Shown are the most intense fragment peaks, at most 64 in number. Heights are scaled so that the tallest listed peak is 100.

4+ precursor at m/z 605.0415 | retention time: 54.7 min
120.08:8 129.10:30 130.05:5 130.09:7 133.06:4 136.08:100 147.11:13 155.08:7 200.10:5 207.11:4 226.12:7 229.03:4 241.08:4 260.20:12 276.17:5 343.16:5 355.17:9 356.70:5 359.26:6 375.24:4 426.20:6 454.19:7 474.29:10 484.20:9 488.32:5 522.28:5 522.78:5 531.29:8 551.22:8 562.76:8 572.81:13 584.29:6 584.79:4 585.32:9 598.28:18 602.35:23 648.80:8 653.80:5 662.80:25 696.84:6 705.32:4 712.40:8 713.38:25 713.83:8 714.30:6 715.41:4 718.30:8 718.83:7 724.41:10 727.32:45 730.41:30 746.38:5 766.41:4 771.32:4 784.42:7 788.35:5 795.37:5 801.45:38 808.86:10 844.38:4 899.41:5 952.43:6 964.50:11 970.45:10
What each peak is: y_1 +K 147.11; y_2 +L 260.20; y_3 +V 359.26; y_4 +D 474.29; y_5 +Q 602.35; y_6 +Q 730.41; y_7 +A 801.45; y_8 +Y 964.50; b_2 +KF 276.17; b_4 +C[Carbamidomethyl]D 551.22; b_7 +YGK 899.41; b_8 +A 970.45; b_10^2+ +PG 562.76; b_11^2+ +A 598.28; b_12^2+ +E 662.80; b_13^2+ +E 727.32; b_14^2+ +Y 808.86; b_15^2+ +A 844.38; y_1-18 129.10; y_1-17 130.09; y_5-17 585.32; y_6-18 712.40; y_6-17 713.38; y_6-18^2+ 356.70; y_7-17 784.42; b_8-18 952.43; b_12-18^2+ 653.80; internal PG 155.08; internal AQ 200.10; internal APG 226.12; internal QDV 343.16; internal PGAEE 484.20; imm. F 120.08; imm. Y 136.08
Candidate: KFC[Carbamidomethyl]DYGKAPGAEEYAQQDVLK - 99%
Modified residues: carbamidomethylation on C3
Formula: C107H161N27O35S
Calculated mass: 2416.1369 Da
Error: -0.0 ppm
Share of listed intensity explained: 75%
Bond coverage: 15 of 20
Protein: 2',3'-cyclic-nucleotide 3'-phosphodiesterase (CNP, P09543)
Organism: Homo sapiens

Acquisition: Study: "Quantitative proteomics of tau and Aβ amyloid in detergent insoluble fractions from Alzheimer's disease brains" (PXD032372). Sample organism: Homo sapiens. Experimental condition: material: frontal cortex; clinical group: Alzheimer's disease. For digestion, Lys-N was used. Acquired on Orbitrap Eclipse with HCD.